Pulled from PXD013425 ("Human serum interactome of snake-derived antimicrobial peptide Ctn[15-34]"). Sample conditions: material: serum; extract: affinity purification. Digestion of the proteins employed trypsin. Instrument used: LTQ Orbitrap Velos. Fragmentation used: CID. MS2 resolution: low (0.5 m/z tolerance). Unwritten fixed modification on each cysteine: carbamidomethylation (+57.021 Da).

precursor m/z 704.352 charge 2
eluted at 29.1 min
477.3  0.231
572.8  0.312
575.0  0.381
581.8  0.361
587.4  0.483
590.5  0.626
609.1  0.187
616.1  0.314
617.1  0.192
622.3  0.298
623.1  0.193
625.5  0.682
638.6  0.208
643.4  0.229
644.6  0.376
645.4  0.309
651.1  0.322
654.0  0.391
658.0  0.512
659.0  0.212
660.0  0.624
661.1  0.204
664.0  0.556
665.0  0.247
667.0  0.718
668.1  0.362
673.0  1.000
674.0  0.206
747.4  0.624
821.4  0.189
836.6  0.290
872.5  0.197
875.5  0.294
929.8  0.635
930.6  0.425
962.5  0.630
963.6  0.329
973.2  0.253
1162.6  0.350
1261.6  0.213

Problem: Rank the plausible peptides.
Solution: TGTGESKCPLMVK 99%

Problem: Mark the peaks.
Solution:
y11^2	625.5
y8	962.5
y6	747.4
y5	587.4
y12^2	654.0
y10^2	575.0
b11^2	581.8
b11	1162.6
y8 iso1	963.6
y7	875.5
b7-H2O	643.4
b12	1261.6
b8	821.4

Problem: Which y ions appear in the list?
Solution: y5, y6, y7, y8, y10, y11 and y12.

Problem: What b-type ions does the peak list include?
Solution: b8, b11 and b12.